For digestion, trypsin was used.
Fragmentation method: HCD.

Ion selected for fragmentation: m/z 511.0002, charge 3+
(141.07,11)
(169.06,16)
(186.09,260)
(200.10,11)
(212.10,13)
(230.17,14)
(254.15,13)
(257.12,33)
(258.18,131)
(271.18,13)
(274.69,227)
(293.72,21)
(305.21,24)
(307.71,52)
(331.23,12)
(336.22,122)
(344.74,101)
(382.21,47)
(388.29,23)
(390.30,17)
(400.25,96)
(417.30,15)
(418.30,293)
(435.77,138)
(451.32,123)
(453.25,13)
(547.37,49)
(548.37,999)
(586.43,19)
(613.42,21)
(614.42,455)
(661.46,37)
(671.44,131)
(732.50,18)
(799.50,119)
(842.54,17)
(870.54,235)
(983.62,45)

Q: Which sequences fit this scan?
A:
1. (tmtpro)-LPVGQALPK(tmtpro)	99%

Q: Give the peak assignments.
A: 451.32 y1, 548.37 y2, 274.69 y2^2, 661.46 y3, 331.23 y3^2, 732.50 y4, 418.30 b1, 614.42 b3, 671.44 b4, 799.50 b5, 870.54 b6, 983.62 b7, 390.30 a1, 586.43 a3, 842.54 a6, 186.09 internal GQ, 200.10 internal QA, 254.15 internal PVG, 257.12 internal GQA, 382.21 internal PVGQ, 453.25 internal PVGQA, 305.21 intact tag

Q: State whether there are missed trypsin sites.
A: None present.

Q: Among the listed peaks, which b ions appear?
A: b1, b3, b4, b5, b6 and b7.

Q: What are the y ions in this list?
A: y1, y2, y3 and y4.